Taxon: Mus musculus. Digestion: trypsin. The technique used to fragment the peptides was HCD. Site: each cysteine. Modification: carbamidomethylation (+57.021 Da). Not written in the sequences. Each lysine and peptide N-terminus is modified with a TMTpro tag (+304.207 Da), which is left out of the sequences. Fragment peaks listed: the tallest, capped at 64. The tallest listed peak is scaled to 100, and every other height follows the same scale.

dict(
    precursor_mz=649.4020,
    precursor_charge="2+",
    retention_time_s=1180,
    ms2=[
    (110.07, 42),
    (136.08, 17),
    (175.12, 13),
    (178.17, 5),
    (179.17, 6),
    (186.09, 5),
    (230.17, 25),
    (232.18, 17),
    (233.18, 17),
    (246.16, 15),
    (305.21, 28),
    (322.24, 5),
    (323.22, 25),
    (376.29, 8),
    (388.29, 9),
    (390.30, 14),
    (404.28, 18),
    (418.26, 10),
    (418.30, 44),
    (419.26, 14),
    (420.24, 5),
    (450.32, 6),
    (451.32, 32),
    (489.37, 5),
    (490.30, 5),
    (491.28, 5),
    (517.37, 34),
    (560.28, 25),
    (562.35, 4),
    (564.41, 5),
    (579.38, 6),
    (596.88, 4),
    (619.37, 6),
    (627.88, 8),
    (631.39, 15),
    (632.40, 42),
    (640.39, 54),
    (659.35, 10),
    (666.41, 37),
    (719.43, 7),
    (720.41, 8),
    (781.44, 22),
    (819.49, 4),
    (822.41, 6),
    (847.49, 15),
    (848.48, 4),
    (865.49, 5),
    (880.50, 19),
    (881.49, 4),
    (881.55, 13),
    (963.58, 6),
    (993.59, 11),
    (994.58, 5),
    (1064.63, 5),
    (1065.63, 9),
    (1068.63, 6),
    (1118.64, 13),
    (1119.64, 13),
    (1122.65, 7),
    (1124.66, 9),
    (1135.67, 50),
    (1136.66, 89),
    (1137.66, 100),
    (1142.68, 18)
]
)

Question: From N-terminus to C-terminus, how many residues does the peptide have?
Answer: It contains 7 residues.

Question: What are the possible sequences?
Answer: LVDSAGK
Estimated confidence: 95%

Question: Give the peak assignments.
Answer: {"305.21": "cleaved tag", "390.30": "a1", "418.30": "b1", "451.32": "y1", "489.37": "a2", "517.37": "b2", "562.35": "y3-NH3", "579.38": "y3", "632.40": "b3", "640.39": "p-H2O^2", "666.41": "y4", "719.43": "b4", "781.44": "y5", "819.49": "a6", "847.49": "b6"}

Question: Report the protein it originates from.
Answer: Phosphatidylinositol-3-phosphatase SAC1 (Sacm1l, Q9EP69), residues 370 to 376.

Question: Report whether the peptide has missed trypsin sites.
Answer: No, none.

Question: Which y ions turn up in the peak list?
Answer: y1, y3, y4 and y5.